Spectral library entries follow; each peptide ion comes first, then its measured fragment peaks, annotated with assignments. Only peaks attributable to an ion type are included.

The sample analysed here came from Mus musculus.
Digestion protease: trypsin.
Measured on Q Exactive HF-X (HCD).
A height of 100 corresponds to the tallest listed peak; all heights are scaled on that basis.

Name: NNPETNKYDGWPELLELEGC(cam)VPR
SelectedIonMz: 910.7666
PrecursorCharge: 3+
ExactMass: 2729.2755
ms2:
  136.076: 28  # immonium Y
  159.092: 29  # immonium W
  175.119: 13  # y1
  199.108: 17  # int(PE-CO)
  201.099: 9  # a2
  212.067: 26  # b2-NH3
  227.103: 65  # int(PE)
  229.093: 44  # b2
  243.134: 11  # int(EL)
  272.172: 66  # y2
  340.187: 52  # int(PEL)
  356.219: 7  # int(ELL)
  371.241: 15  # y3
  453.273: 13  # int(PELL)
  531.273: 14  # y4
  582.315: 25  # int(PELLE)
  588.293: 100  # y5
  660.288: 8  # b11 2+
  706.367: 32  # y12 2+
  717.336: 83  # y6
  764.337: 15  # b13-H2O 2+
  773.334: 14  # b13 2+
  830.418: 81  # y7
  941.453: 8  # y8-H2O
  959.462: 92  # y8
  1063.489: 7  # b18-NH3 2+
  1072.547: 58  # y9
  1076.465: 8  # b9
  1133.487: 7  # b10
  1185.633: 23  # y10
  1251.609: 22  # y21 2+
  1302.539: 11  # b11-NH3
  1314.672: 8  # y11
  1319.569: 37  # b11
  1411.727: 37  # y12
Confidence in the match: 0.99